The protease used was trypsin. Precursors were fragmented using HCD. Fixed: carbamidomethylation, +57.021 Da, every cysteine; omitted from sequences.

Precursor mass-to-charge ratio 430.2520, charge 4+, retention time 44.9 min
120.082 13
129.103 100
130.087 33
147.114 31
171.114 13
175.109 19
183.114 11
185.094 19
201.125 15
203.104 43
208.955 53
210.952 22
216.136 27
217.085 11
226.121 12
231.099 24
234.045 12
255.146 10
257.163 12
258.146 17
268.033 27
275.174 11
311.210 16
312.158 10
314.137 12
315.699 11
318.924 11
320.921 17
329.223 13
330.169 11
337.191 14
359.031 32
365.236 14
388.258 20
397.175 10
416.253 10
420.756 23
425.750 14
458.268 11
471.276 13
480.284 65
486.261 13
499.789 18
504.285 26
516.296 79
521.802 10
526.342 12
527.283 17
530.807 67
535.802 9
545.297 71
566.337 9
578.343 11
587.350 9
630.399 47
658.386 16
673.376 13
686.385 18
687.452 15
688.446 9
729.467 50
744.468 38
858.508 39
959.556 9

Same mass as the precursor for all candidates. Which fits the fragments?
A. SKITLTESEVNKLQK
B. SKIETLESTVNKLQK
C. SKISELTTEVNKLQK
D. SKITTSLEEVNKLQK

(C)

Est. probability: 99%
Fragment matches: 147.114 (y1), 275.174 (y2), 388.258 (y3), 630.399 (y5), 315.699 (y5²⁺), 729.467 (y6), 365.236 (y6²⁺), 858.508 (y7), 959.556 (y8), 480.284 (y8²⁺), 530.807 (y9²⁺), 587.350 (y10²⁺), 216.136 (b2), 329.223 (b3), 416.253 (b4), 545.297 (b5), 658.386 (b6), 129.103 (y1-H2O), 130.087 (y1-NH3), 257.163 (y2-H2O), 258.146 (y2-NH3), 420.756 (y7-H2O²⁺), 471.276 (y8-H2O²⁺), 521.802 (y9-H2O²⁺), 578.343 (y10-H2O²⁺), 686.385 (y12-H2O²⁺), 311.210 (b3-H2O), 527.283 (b5-H2O), 486.261 (b9-H2O²⁺), 425.750 (precursor-H2O⁴⁺), 175.109 (internal TT-CO), 183.114 (internal IS-H2O), 185.094 (internal TT-H2O), 201.125 (internal IS), 203.104 (internal TT), 217.085 (internal SE), 231.099 (internal TE), 312.158 (internal ISE-H2O), 330.169 (internal ISE), 458.268 (internal KISE)